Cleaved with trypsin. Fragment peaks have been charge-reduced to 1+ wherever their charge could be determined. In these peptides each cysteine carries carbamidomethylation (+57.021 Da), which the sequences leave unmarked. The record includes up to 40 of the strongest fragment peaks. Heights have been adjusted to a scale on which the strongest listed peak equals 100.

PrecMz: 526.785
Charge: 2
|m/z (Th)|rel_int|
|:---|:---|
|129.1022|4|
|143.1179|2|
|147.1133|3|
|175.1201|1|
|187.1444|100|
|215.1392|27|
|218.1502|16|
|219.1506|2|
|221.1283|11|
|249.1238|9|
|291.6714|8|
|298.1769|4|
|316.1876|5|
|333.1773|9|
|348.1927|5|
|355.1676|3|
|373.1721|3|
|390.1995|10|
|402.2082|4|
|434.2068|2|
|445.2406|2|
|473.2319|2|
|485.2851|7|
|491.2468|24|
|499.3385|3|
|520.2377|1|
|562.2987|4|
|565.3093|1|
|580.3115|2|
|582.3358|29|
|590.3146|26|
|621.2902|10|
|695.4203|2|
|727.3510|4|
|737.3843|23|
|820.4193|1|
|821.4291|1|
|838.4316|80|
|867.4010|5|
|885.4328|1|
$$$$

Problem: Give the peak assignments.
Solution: 147.11 y1 +K; 218.15 y2 +A; 333.18 y3 +N[+0.9840]; 390.20 y4 +G; 491.25 y5 +T; 590.31 y6 +V; 737.38 y7 +F; 838.43 y8 +T; 215.14 b2 +TI; 316.19 b3 +T; 129.10 y1-H2O; 373.17 y4-NH3; 473.23 y5-H2O; 820.42 y8-H2O; 298.18 b3-H2O; 445.24 b4-H2O; 187.14 a2; 221.13 int(TF-CO); 249.12 int(TF); 348.19 int(TFV); 821.43 y8-H2O 13C

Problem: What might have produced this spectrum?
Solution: TITFVTGN[+0.9840]AK
Posterior probability: 99%